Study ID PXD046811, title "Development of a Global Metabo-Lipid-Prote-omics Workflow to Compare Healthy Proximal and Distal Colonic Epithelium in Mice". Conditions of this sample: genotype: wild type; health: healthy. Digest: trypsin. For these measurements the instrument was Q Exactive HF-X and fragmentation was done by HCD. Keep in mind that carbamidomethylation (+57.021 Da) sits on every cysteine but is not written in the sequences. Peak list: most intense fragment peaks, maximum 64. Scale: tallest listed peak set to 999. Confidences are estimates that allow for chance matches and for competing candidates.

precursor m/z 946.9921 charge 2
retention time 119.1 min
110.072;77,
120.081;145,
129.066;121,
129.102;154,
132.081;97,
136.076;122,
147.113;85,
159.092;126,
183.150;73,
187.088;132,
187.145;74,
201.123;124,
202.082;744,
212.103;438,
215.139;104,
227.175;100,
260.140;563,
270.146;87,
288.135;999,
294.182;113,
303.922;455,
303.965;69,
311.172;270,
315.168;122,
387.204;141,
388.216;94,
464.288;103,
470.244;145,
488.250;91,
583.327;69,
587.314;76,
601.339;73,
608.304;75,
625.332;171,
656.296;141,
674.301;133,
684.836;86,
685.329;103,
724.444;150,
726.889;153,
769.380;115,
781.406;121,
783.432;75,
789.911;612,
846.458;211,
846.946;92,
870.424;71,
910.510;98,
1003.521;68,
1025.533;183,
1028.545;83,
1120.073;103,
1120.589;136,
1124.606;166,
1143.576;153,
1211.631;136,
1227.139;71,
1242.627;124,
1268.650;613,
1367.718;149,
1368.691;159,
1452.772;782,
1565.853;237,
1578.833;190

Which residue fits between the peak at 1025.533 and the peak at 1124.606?
Here the gap is 99.073, a match for valine (V) with its residue mass of 99.068.

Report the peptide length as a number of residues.
18 amino acid residues.

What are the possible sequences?
SNLPNVGSVDADFLGLFK
Match confidence: almost certain, 99%
Other candidates: none close

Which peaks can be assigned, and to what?
mz,ion
120.081,imm(F)
129.102,y1-18
147.113,y1
202.082,b2
294.182,y2
311.172,internal PNV
315.168,b3
464.288,y4
608.304,b6-17
625.332,b6
724.444,y6
769.380,b8
781.406,y15-17(2+)
789.911,y15(2+)
846.458,y16(2+)
910.510,y8
1025.533,y9
1124.606,y10
1211.631,y11
1268.650,y12
1367.718,y13
1578.833,y15